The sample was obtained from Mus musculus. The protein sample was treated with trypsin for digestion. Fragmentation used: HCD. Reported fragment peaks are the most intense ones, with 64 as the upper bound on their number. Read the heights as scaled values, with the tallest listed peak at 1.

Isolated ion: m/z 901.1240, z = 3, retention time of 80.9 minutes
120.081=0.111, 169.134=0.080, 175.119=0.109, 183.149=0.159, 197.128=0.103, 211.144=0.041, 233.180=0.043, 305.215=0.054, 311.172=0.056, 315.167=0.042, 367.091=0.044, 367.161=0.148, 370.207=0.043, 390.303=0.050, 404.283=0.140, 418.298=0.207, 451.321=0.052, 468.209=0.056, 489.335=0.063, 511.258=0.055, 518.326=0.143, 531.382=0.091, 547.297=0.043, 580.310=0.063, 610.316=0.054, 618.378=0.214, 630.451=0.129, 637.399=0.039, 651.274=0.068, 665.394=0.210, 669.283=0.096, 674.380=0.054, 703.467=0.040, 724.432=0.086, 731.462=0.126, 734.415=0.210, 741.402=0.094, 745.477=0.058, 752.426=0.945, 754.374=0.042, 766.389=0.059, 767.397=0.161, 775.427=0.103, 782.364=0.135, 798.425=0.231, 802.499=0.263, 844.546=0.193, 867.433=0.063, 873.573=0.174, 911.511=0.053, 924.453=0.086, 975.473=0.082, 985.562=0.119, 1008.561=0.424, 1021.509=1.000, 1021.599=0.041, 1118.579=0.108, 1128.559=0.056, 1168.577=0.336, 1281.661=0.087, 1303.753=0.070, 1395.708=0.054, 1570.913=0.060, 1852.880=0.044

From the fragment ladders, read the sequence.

Converting the precursor at m/z 901.1240 (3+) to neutral mass gives 2700.350 Da.

The y series goes from the C-terminus, and its starting value is water plus a proton (19.018):
y1 175.119: +156.101 = R
y(n) 580.310: +405.191 = a gap that this step does not resolve
y(n) 766.389: +186.079 = W
y(n) 867.433: +101.044 = T
y(n) 924.453: +57.020 = G
y(n) 1021.509: +97.056 = P
y(n) 1168.577: +147.068 = F
y(n) 1281.661: +113.084 = L/I
y(n) 1395.708: +114.047 = N
y(n) 1852.880: +457.172 = a gap that this step does not resolve
Difference between MH+ and the last y ion: 848.48 = a gap that this step does not resolve

b series read N-terminus first; origin at a proton (1.007):
b1 404.283: +403.276 = V with the terminal +304.21
b2 518.326: +114.043 = N
b3 665.394: +147.068 = F
b4 752.426: +87.032 = S
b(n) 1118.579: +366.153 = a gap that this step does not resolve

b 752.426 plus y 1852.880 differs from the neutral mass plus two protons by 97.06 = P
b 1118.579 plus y 1852.880 differs from the neutral mass plus two protons by 269.09 = a gap that this step does not resolve
b 1118.579 plus y 1395.708 differs from the neutral mass plus two protons by 188.08 = possibly G + M, or S + T (order not shown)

Combined: (+304.21)-VNFSP<269.09><188.08>NLFPGTW<405.191>R. These steps give only the mass of each gap. L = Leu or Ile.

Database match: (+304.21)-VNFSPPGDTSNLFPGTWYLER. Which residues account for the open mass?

269.09 Da is PGD, whose residues add up to 269.101.
188.08 Da is TS, whose residues add up to 188.080.
405.191 Da is YLE, whose residues add up to 405.190.
Peptide mass: 2700.351 Da (calculated).

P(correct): 99%
What each peak is:
  120.081 imm F
  175.119 y1
  305.215 tag ion
  315.167 int(SNL)
  367.161 int(PPGD)
  404.283 b1
  468.209 int(PPGDT)
  511.258 y8^2
  518.326 b2
  580.310 y4
  637.399 a3
  665.394 b3
  724.432 a4
  734.415 b4-H2O
  752.426 b4
  766.389 y5
  867.433 y6
  924.453 y7
  975.473 y17^2
  1021.509 y8
  1118.579 b8
  1168.577 y9
  1281.661 y10
  1395.708 y11
  1852.880 y16